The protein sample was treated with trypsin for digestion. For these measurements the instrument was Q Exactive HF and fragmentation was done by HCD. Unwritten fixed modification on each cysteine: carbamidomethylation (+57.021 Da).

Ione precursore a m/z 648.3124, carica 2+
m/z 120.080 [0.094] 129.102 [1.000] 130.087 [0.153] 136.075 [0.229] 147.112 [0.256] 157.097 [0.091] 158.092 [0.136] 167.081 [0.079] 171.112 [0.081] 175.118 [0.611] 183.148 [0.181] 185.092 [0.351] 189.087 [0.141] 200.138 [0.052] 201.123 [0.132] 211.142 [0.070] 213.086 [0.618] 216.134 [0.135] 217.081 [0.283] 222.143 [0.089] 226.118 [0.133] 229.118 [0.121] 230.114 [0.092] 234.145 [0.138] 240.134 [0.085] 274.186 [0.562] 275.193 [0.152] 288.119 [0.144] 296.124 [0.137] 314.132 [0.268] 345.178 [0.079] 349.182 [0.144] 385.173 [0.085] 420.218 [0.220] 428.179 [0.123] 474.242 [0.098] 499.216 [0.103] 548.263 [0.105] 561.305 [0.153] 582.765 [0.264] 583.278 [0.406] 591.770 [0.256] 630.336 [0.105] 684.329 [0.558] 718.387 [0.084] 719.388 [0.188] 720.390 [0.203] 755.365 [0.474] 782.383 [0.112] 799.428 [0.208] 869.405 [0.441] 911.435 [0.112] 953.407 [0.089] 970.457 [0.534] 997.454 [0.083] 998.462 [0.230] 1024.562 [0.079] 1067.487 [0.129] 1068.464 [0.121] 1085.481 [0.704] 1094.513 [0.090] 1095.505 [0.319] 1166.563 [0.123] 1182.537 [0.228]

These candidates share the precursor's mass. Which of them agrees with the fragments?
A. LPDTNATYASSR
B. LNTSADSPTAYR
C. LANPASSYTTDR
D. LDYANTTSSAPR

It's A: LPDTNATYASSR. Matches among the b and y ions: 12 for A, 3 for B, 4 for C and 5 for D.

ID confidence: 99%
What each peak is:
| m/z | ion |
|---|---|
| 136.075 | imm Y |
| 158.092 | y1-NH3 |
| 175.118 | y1 |
| 183.148 | a2 |
| 185.092 | int PD-CO |
| 189.087 | int DT-CO |
| 211.142 | b2 |
| 213.086 | int PD |
| 217.081 | int DT |
| 296.124 | int PDT-H2O |
| 314.132 | int PDT |
| 349.182 | y3 |
| 420.218 | y4 |
| 428.179 | int PDTN |
| 499.216 | int PDTNA |
| 582.765 | y11-H2O^2 |
| 583.278 | y5 |
| 591.770 | y11^2 |
| 684.329 | y6 |
| 755.365 | y7 |
| 869.405 | y8 |
| 970.457 | y9 |
| 1068.464 | y10-NH3 |
| 1085.481 | y10 |
| 1182.537 | y11 |